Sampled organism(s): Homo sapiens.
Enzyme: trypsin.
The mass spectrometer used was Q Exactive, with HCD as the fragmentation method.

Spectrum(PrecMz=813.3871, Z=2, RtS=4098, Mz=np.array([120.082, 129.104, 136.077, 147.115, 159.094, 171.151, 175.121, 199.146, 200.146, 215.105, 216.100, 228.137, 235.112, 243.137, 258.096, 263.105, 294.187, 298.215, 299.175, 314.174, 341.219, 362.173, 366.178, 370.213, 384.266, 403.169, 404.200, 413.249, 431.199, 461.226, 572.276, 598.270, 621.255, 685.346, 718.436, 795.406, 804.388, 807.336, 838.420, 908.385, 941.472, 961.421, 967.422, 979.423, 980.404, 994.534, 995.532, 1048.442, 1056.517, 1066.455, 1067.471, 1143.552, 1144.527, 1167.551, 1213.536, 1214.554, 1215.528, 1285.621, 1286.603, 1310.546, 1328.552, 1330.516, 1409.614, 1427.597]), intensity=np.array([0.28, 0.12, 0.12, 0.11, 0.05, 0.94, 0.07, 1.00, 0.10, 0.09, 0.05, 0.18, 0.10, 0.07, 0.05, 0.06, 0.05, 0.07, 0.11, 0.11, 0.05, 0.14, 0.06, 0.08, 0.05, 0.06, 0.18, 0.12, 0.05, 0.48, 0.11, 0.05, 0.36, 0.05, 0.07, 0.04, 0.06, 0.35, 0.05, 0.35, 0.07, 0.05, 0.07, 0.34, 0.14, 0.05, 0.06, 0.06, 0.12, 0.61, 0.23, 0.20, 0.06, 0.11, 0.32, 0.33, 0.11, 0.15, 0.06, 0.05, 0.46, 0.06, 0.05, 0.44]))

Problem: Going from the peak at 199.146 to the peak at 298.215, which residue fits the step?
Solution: Subtraction gives 99.069, which matches the residue mass of valine (V) (99.068).

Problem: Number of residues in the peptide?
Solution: Length: 14 residues.

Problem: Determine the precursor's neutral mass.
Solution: The calculation (m/z − 1.00728) × 2 returns 1624.760 Da.

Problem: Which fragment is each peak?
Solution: y1 +K (147.115) | y3 +PC(cam) (404.200) | y4 +G (461.226) | y5 +C(cam) (621.255) | y6 +W (807.336) | y7 +T (908.385) | y8 +A (979.423) | y9 +S (1066.455) | y10 +F (1213.536) | y11 +D (1328.552) | b2 +VV (199.146) | b3 +V (298.215) | y1-H2O (129.104) | y8-H2O (961.421) | y9-H2O (1048.442) | y11-H2O (1310.546) | y12-H2O (1409.614) | a2 (171.151) | int VD (215.105) | int FS (235.112) | int PC(cam) (258.096) | int DF (263.105) | int VVD (314.174) | int VDF (362.173) | immonium F (120.082) | immonium W (159.094)

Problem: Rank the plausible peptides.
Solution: VVVDFSATWC(cam)GPC(cam)K
Confidence: 99%

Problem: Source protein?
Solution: Thioredoxin (TXN, P10599), residues 23 to 36.

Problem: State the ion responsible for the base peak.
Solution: Ion: b2. m/z: 199.146. Corresponds to the first 2 residues (VV), charge 1+.

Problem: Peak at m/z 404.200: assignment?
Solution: m/z 404.200 is due to y3, that is, the last 3 residues (PCK), charge 1+.

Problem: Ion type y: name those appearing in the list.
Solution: y1, y3, y4, y5, y6, y7, y8, y9, y10 and y11.